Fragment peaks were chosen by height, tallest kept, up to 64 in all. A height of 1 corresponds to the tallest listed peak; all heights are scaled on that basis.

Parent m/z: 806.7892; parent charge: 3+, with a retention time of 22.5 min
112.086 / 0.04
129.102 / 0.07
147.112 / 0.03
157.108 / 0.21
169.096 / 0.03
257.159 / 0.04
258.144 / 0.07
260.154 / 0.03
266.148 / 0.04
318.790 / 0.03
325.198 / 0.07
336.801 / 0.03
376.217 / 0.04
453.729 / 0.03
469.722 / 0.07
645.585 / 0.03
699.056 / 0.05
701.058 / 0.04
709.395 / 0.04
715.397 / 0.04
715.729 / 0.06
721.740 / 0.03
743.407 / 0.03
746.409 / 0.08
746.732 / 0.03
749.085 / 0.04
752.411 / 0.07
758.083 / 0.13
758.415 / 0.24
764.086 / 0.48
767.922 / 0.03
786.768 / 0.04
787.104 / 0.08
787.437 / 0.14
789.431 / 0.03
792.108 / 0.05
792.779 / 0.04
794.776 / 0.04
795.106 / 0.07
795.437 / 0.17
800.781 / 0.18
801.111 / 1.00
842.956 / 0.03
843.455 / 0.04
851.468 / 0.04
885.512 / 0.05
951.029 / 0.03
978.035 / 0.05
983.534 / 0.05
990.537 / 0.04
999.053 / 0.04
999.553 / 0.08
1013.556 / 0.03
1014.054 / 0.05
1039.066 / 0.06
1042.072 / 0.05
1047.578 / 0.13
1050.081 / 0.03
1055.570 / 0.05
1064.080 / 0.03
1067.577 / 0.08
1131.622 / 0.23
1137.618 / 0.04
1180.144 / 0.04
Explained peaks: 147.112 -> y1 | 376.217 -> y3 | 885.512 -> y9 | 999.053 -> y20^2 | 1047.578 -> y21^2 | 1131.622 -> y23^2 | 325.198 -> b3 | 260.154 -> b5^2 | 851.468 -> b17^2 | 951.029 -> b19^2 | 129.102 -> y1-H2O | 257.159 -> y2-H2O | 258.144 -> y2-NH3 | 990.537 -> y20-NH3^2 | 1039.066 -> y21-NH3^2 | 758.415 -> b15-H2O^2 | 842.956 -> b17-NH3^2 | 978.035 -> b20-NH3^2 | 1013.556 -> b21-NH3^2 | 1064.080 -> b22-NH3^2 | 800.781 -> prec-H2O^3 | 801.111 -> prec-NH3^3 | 169.096 -> internal PA | 266.148 -> internal PAP | 112.086 -> immonium R-NH3 | 843.455 -> b17-NH3^2+i | 999.553 -> y20^2+i | 1014.054 -> b21-NH3^2+i
Possible peptides:
1) RPAPPPISGGGYRARPAKAAATQK	fairly high
PTMs: none; Theoretical neutral mass: 2417.3404 Da; Mass error: +2.2 ppm; Explained intensity: 52%; Cleavages seen: 9 of 23; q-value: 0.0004; Source protein: Fibrinogen beta chain (FGB, P02675); Position in protein: 60-83; Protein's organism: Homo sapiens

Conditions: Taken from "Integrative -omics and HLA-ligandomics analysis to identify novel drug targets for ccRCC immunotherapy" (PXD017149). The sample under study is from Homo sapiens. The analysis was done without digesting the sample with a protease. The spectra come from LTQ Orbitrap, and fragmentation was by HCD.